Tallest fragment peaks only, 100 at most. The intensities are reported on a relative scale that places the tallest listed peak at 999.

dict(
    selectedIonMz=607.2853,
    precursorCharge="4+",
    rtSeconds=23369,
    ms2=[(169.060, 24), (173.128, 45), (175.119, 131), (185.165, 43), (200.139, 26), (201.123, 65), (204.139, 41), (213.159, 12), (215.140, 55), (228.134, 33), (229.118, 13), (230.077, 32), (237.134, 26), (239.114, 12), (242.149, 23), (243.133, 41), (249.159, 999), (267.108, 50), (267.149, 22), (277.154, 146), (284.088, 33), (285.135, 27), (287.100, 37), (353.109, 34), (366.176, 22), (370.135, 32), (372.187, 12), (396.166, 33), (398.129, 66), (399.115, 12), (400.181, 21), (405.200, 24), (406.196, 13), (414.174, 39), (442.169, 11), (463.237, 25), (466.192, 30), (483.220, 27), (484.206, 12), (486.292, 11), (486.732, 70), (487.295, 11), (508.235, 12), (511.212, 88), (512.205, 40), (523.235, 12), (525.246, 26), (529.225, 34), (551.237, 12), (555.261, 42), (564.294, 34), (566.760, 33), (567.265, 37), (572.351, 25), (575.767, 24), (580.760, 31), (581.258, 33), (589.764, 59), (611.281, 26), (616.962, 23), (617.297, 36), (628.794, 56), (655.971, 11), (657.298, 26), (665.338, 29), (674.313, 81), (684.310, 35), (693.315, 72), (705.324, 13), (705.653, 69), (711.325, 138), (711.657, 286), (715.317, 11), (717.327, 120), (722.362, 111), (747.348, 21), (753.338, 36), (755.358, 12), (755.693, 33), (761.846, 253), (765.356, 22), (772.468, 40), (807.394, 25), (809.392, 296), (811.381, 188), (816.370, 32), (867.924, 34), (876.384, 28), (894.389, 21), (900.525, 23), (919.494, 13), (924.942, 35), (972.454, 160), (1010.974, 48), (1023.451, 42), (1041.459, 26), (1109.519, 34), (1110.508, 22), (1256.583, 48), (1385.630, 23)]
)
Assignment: YIEGDNLVHEFHYSGTTC[+57.0215]KR
Est. probability: 99%
Elemental formula: C106H156N30O34S; Theoretical neutral mass: 2425.1121 Da; Matched intensity: 66%; Backbone bonds with an ion: 15 of 19; Measured neutral mass: 2425.112 Da
Identified fragments:
* 175.12 = y(1)
* 564.29 = y(4)
* 665.34 = y(5)
* 722.36 = y(6)
* 809.39 = y(7)
* 405.20 = y(7) 2+
* 972.45 = y(8)
* 486.73 = y(8) 2+
* 1109.52 = y(9)
* 555.26 = y(9) 2+
* 1256.58 = y(10)
* 628.79 = y(10) 2+
* 1385.63 = y(11)
* 693.32 = y(11) 2+
* 761.85 = y(12) 2+
* 508.24 = y(12) 3+
* 811.38 = y(13) 2+
* 867.92 = y(14) 2+
* 924.94 = y(15) 2+
* 616.96 = y(15) 3+
* 1010.97 = y(17) 2+
* 674.31 = y(17) 3+
* 717.33 = y(18) 3+
* 277.15 = b(2)
* 406.20 = b(3)
* 684.31 = y(11)-H2O 2+
* 753.34 = y(12)-NH3 2+
* 249.16 = a(2)
* 185.17 = int LV-CO
* 200.14 = int NL-CO
* 213.16 = int LV
* 215.14 = int IE-CO
* 228.13 = int NL
* 230.08 = int DN
* 237.13 = int VH
* 239.11 = int HE-CO
* 243.13 = int IE
* 267.11 = int HE
* 285.14 = int FH
* 287.10 = int GDN
* 366.18 = int VHE
* 396.17 = int HEF-H2O
* 400.18 = int GDNL
* 414.17 = int HEF
* 551.24 = int HEFH
* 617.30 = y(15) 3+ 13C

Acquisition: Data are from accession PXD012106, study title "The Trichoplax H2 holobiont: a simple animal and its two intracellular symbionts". Taxon: Trichoplax sp. H2. Experimental condition: material: whole animals. Digestion of the proteins employed trypsin. Instrument used: Q Exactive. Fragmentation used: HCD.